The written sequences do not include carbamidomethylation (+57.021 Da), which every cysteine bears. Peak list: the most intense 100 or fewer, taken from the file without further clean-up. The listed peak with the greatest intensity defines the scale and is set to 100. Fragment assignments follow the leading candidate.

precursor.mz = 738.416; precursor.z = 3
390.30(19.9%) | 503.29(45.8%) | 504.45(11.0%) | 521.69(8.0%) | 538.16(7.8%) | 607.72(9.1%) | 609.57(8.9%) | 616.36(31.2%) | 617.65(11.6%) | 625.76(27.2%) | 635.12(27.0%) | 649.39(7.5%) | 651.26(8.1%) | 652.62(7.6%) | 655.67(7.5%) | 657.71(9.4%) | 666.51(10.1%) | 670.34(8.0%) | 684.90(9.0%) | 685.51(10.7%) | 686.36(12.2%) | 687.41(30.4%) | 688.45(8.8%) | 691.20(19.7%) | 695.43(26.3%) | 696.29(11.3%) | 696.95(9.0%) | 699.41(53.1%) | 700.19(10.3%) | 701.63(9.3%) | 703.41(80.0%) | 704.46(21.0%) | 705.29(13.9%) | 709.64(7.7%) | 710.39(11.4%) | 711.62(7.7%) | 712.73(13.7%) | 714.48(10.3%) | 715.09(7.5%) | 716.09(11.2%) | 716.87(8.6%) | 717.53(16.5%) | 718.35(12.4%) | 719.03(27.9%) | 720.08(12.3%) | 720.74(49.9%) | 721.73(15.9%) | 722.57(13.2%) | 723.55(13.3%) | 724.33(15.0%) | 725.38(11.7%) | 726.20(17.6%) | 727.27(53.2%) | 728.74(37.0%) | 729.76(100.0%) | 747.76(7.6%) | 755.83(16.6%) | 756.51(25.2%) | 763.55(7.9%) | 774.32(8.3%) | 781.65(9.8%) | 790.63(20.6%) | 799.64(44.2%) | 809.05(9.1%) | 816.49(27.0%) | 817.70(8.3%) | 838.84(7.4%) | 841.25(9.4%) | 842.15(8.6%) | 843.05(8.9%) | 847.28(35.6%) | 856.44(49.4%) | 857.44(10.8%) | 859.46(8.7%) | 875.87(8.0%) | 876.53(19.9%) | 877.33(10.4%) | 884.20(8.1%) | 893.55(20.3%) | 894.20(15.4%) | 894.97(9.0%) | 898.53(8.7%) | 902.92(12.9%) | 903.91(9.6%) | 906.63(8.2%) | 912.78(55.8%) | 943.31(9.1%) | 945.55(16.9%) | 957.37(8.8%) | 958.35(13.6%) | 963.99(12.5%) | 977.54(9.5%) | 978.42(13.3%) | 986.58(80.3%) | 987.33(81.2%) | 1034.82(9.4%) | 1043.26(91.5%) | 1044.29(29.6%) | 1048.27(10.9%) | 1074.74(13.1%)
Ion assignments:
  390.30 y3
  503.29 y4
  504.45 y4 iso1
  538.16 y9(2+)
  616.36 y5
  635.12 b11(2+)
  699.41 b12(2+)
  703.41 y6
  704.46 y6 iso1
  709.64 y12(2+)
  799.64 b14(2+)
  816.49 y7
  856.44 b15(2+)
  893.55 y15(2+)
  912.78 b16(2+)
  943.31 y16(2+)
  945.55 y8
  986.58 y17(2+)
  1043.26 y18(2+)
First choice: KISVPRDVMLEELSLLTNR
Certainty: very strong
Runners-up: -
Mods: none; Calculated mass: 2212.2249 Da; Intensity explained: 35%; Cleavages seen: 12 of 18; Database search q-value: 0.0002; From protein: Myozenin-1 (Myoz1, Q9JK37); Position in protein: 37-55; Neutral mass: 2212.226 Da

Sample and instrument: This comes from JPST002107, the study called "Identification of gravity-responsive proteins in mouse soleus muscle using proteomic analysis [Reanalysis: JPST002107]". The sample material stems from Mus musculus. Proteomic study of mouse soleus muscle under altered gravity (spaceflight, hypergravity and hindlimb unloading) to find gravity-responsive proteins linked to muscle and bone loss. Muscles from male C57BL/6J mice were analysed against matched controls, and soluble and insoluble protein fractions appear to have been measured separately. Enzymatic digestion was performed using trypsin. Acquired on LTQ Orbitrap Elite with CID. Low-resolution MS/MS; allow 0.5 m/z on fragment masses.